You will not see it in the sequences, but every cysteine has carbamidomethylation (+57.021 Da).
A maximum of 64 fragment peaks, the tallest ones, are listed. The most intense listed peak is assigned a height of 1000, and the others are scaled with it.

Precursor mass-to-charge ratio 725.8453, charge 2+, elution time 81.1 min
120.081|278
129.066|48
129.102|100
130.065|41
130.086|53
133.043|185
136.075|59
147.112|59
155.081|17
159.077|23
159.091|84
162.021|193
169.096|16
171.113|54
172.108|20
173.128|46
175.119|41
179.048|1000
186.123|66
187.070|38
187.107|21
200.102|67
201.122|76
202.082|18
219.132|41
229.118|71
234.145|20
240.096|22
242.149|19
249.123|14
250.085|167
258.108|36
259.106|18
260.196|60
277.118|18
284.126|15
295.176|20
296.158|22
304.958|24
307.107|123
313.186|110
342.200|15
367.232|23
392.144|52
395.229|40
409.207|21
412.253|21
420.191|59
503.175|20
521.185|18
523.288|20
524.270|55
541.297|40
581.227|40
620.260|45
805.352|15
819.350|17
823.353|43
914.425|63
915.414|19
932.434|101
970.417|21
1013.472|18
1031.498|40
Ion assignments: 120.081: immonium F, 129.066: int(GA), 133.043: immonium C(cam), 171.113: int(LG), 172.108: a2, 179.048: y1, 200.102: b2, 201.122: int(VE-CO), 229.118: int(VE), 242.149: int(LGA), 249.123: int(EF-CO), 250.085: y2, 259.106: int(EF-H2O), 277.118: int(EF), 295.176: b3-H2O, 296.158: b3-NH3, 307.107: y3, 313.186: b3, 342.200: int(LVE), 392.144: int(FED), 395.229: b4-NH3, 412.253: b4, 420.191: y4, 521.185: int(EFED), 523.288: b5-H2O, 524.270: b5-NH3, 541.297: b5, 914.425: b8-H2O, 915.414: b8-NH3, 932.434: b8, 1031.498: b9
Peptide call: QALVEFEDVLGAC
Confidence: firm
Elemental formula: C63H99N15O22S
Mass error: -3.4 ppm
Bonds covered: 9 of 12
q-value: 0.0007
Protein match: Heterogeneous nuclear ribonucleoprotein L (Hnrnpl, Q8R081)
Residues: 136-148
Organism: Mus musculus
Precursor neutral mass: 1449.676 Da
Cleavage: one end was not made by the enzyme

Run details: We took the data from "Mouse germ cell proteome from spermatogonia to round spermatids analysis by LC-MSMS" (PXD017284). The sample was prepared from Mus musculus. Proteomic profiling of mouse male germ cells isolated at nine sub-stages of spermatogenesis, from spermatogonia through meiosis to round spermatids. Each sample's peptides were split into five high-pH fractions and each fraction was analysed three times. Conditions of this sample: material: male germ cells; time: round spermatids; fraction: fraction 1. Digest: trypsin. Spectra were recorded on Q Exactive HF using HCD fragmentation.